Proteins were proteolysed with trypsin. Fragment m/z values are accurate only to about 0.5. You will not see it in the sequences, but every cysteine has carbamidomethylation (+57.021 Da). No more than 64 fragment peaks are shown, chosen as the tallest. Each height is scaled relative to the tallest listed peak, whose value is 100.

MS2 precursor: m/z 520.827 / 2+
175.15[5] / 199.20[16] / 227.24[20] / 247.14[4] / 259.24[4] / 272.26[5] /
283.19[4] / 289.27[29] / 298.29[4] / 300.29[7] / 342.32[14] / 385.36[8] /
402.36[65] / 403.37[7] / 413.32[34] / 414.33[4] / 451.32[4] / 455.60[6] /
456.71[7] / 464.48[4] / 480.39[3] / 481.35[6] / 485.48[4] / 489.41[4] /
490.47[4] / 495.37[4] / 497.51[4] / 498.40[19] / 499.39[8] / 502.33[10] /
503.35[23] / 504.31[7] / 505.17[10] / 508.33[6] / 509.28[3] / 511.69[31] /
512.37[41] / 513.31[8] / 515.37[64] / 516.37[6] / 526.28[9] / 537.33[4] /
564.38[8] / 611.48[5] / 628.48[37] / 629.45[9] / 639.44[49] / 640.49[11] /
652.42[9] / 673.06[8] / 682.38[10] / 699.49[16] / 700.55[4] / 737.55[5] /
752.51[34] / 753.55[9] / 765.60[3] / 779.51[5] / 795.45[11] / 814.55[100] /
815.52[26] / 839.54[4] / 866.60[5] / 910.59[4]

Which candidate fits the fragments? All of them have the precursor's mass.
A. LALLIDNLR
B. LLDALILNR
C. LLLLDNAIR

B; LLDALILNR.

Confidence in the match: near certain, 99%
Ions assigned: y1 at 175.15, a2 at 199.20, b2 at 227.24, y2-17 at 272.26, y2 at 289.27, b3 at 342.32, y3 at 402.36, y3 13C at 403.37, b4 at 413.32, b4 13C at 414.33, y8^2 at 464.48, y4-17 or a5 at 498.40, b5-18 at 508.33, precursor-18^2 at 511.69, y4 at 515.37, y4 13C at 516.37, b5 at 526.28, y5 at 628.48, y5 13C at 629.45, b6 at 639.44, b6 13C at 640.49, y6 at 699.49, y6 13C at 700.55, b7 at 752.51, b7 13C at 753.55, y7 at 814.55, y7 13C at 815.52, b8 at 866.60, y8-17 at 910.59